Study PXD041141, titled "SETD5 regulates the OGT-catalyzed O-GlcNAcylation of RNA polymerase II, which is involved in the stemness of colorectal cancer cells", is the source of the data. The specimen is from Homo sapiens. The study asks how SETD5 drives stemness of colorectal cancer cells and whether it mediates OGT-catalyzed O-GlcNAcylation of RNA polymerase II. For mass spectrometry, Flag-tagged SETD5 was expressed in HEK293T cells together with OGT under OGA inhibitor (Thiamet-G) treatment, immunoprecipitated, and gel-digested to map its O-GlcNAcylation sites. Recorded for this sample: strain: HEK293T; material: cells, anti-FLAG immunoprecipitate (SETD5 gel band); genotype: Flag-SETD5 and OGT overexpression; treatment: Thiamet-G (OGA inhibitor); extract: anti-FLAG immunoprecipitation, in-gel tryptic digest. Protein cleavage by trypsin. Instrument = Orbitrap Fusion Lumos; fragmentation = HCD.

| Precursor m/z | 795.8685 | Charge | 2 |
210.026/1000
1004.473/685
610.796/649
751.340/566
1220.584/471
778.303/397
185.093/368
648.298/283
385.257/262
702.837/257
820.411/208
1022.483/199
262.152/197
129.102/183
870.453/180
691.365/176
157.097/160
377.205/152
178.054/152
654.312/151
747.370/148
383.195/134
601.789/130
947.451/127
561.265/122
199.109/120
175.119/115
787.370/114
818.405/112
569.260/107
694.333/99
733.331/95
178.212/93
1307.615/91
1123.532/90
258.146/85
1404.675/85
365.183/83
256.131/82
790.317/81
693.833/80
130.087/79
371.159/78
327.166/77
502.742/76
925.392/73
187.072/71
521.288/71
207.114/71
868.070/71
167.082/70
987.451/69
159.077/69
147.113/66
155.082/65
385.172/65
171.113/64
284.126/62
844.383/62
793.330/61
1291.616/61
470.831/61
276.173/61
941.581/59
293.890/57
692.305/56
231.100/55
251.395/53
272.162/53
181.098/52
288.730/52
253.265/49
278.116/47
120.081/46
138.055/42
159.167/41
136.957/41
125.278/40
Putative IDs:
  GEPSPTW(ox)ESNITEK | 90%
Precursor mass error: +1.0 ppm; Matched intensity: 41%; Protein: Histone-lysine N-methyltransferase SETD5 (SETD5, Q9C0A6); Location: 1195-1208; Protein's organism: Homo sapiens; Precursor neutral mass: 1589.722 Da; Residues whose order the peaks leave open: G1-E2, S9-I11, T12-E13
Ions assigned:
  129.102 y1-H2O
  130.087 y1-NH3
  147.113 y1
  159.077 a2
  187.072 b2
  256.131 a3
  258.146 y2-H2O
  284.126 b3
  371.159 b4
  377.205 y3
  383.195 int. PSPT
  502.742 y8-H2O++
  569.260 b6
  601.789 y10-H2O++
  610.796 y10++
  654.312 y11++
  691.365 y6
  693.833 y12-H2O++
  694.333 y12-H2O++ isotope
  702.837 y12++
  820.411 y7
  1004.473 y8-H2O
  1022.483 y8
  1123.532 y9
  1220.584 y10
  1307.615 y11
  1404.675 y12